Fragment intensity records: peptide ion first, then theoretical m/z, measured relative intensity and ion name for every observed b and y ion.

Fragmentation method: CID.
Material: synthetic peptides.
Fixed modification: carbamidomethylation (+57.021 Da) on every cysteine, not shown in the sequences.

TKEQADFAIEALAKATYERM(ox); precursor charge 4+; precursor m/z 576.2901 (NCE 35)
166.053 2 y1
226.102 4 y3 2+
230.150 25 b2
244.129 5 b4 2+
279.648 6 b5 2+
305.485 1 y7 3+
307.634 32 y4 2+
322.154 11 y2
329.164 5 y8 3+
337.161 27 b6 2+
358.158 22 y5 2+
359.193 17 b3
366.859 15 y9 3+
390.538 9 y10 3+
393.676 30 y6 2+
433.552 25 y11 3+
451.197 63 y3
457.724 90 y7 2+
487.251 25 b4
493.242 372 y8 2+
502.756 211 b9 2+
506.272 58 b14 3+
549.784 245 y9 2+
558.288 203 b5
563.633 61 b16 3+
567.277 31 b10 2+
582.291 5 y15 3+
585.303 570 y10 2+
602.796 109 b11 2+
605.970 6 y16 3+
614.260 119 y4
648.656 10 y17 3+
649.824 999 y11 2+
659.338 104 b12 2+
661.002 22 b18 3+
673.315 54 b6
691.670 30 y18 3+
694.856 72 b13 2+
706.366 554 y12 2+
713.036 44 b19 3+
715.308 50 y5
734.368 35 y19 3+
741.885 201 y13 2+
758.904 104 b14 2+
786.345 66 y6
794.422 115 b15 2+
815.419 91 y14 2+
820.384 57 b7
844.946 38 b16 2+
872.932 46 y15 2+
891.421 198 b8
908.451 5 y16 2+
914.440 2 y7
926.478 6 b17 2+
972.480 1 y17 2+
985.477 4 y8
1004.505 58 b9
1133.547 2 b10
1169.598 1 y10
1204.584 4 b11
1388.706 2 b13

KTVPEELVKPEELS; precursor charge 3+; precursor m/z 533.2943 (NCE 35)
165.113 1 b3 2+
219.134 27 y2
230.150 6 b2
278.160 2 b5 2+
329.218 17 b3
342.682 11 b6 2+
348.177 6 y3
399.224 20 b7 2+
401.221 11 y7 2+
426.271 13 b4
448.758 39 b8 2+
457.763 10 y8 2+
477.219 14 y4
512.805 24 b9 2+
522.285 147 y9 2+
555.314 24 b5
561.332 8 b10 2+
574.272 25 y5
635.332 18 y11 2+
684.356 74 b6
690.374 613 b12 2+
702.367 37 y6
735.390 18 y13 2+
746.917 999 b13 2+
797.440 33 b7
801.435 18 y7
896.509 56 b8
914.519 3 y8
1024.604 4 b9
1043.562 1 y9
1121.656 1 b10
1172.604 1 y10
1250.699 1 b11
1269.657 1 y11

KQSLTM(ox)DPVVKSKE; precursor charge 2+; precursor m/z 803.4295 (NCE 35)
257.161 9 b2
276.155 31 y2
344.193 47 b3
363.187 107 y3
410.697 2 b7 2+
451.253 1 y8 2+
457.277 25 b4
459.223 4 b8 2+
491.282 181 y4
558.292 25 b10 2+
558.325 25 b5
575.295 10 y10 2+
590.351 111 y5
622.339 12 b11 2+
665.855 133 b12 2+
675.353 46 y12 2+
689.419 26 y6
705.360 22 b6
729.903 703 b13 2+
739.382 190 y13 2+
786.472 999 y7
820.387 701 b7
901.499 55 y8
917.440 2 b8
1016.508 113 b9
1048.534 32 y9
1115.577 299 b10
1149.582 67 y10
1243.672 164 b11
1262.666 25 y11
1330.703 22 b12
1349.698 94 y12
1458.798 1 b13
1477.757 7 y13

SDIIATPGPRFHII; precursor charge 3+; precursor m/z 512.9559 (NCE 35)
203.066 27 b2
245.186 24 y2
265.160 8 y4 2+
316.150 137 b3
343.211 3 y5 2+
382.245 38 y3
391.737 5 y6 2+
420.248 98 y7 2+
429.234 107 b4
468.774 107 y8 2+
500.271 86 b5
504.777 219 b10 2+
519.298 65 y9 2+
529.313 9 y4
554.817 499 y10 2+
578.311 1 b11 2+
601.319 10 b6
611.359 999 y11 2+
646.841 23 b12 2+
667.901 334 y12 2+
685.414 6 y5
698.372 16 b7
725.414 279 y13 2+
755.393 17 b8
782.467 7 y6
839.489 36 y7
852.446 1 b9
936.541 3 y8
1037.589 1 y9
1108.626 1 y10

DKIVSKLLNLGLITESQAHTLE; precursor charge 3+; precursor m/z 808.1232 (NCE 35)
244.129 20 b2
250.129 1 y4 2+
261.145 16 y2
272.160 2 b5 2+
336.208 3 b6 2+
357.213 67 b3
362.192 22 y3
393.193 5 y7 2+
449.292 17 b8 2+
456.282 162 b4
457.714 48 y8 2+
499.251 122 y4
506.314 25 b9 2+
508.238 35 y9 2+
543.314 46 b5
564.780 78 y10 2+
570.288 156 y5
591.366 115 b11 2+
621.322 26 y11 2+
647.908 279 b12 2+
671.409 50 b6
698.347 199 y6
704.450 718 b13 2+
754.974 412 b14 2+
763.396 82 y14 2+
784.493 99 b7
785.379 468 y7
819.495 228 b15 2+
819.938 228 y15 2+
863.011 243 b16 2+
876.481 16 y16 2+
897.577 171 b8
914.421 369 y8
927.041 312 b17 2+
940.528 52 y17 2+
962.559 234 b18 2+
984.044 165 y18 2+
1011.620 76 b9
1015.469 999 y9
1031.089 298 b19 2+
1033.578 374 y19 2+
1081.613 491 b20 2+
1090.120 461 y20 2+
1124.704 63 b10
1128.553 369 y10
1138.155 805 b21 2+
1181.725 50 b11
1241.637 52 y11
1294.809 81 b12
1298.659 98 y12
1407.893 35 b13
1411.743 22 y13
1508.941 5 b14
1525.786 10 y14
1637.984 2 b15
1638.870 2 y15
1725.016 1 b16
1751.954 1 y16
1853.074 1 b17